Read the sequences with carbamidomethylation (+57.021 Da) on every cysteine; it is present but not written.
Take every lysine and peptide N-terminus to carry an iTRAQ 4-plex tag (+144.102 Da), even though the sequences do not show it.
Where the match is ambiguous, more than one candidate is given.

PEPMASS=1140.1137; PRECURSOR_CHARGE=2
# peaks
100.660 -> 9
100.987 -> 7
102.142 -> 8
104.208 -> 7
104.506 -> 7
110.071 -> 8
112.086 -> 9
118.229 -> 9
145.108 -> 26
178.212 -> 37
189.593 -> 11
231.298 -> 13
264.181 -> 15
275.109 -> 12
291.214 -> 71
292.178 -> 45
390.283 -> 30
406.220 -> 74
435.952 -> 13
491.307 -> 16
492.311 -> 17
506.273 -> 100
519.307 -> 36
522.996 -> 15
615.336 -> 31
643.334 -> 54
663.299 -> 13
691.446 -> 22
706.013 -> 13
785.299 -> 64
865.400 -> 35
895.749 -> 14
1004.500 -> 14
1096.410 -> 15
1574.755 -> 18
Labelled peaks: immonium H (110.071) | cleaved tag (145.108) | a1 (264.181) | y1 (291.214) | b1 (292.178) | y2 (390.283) | b3 (506.273) | a4 (615.336) | b4 (643.334) | y5 (691.446) | b7 (1004.500)
Sequences that fit:
1. FVDHVFDEQVIDSLTVK (confidence 0.90)
Mods: only the fixed ones | Molecular formula: C99[13C]6H163N23[15N]2O31 | Calculated monoisotopic mass: 2278.2089 Da | Precursor error: +1.7 ppm | Bonds covered: 7 of 16 | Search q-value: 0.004 | Species: Mus musculus | Order taken from the database: V2-D3, V5-D7, E8-D12, S13-T15

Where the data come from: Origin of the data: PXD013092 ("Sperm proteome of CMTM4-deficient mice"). organism=Mus musculus. Conditions of this sample: material: sperm; itraq mix: Cmtm4 knockout and wild type. Digestion: trypsin. Instrument = Q Exactive.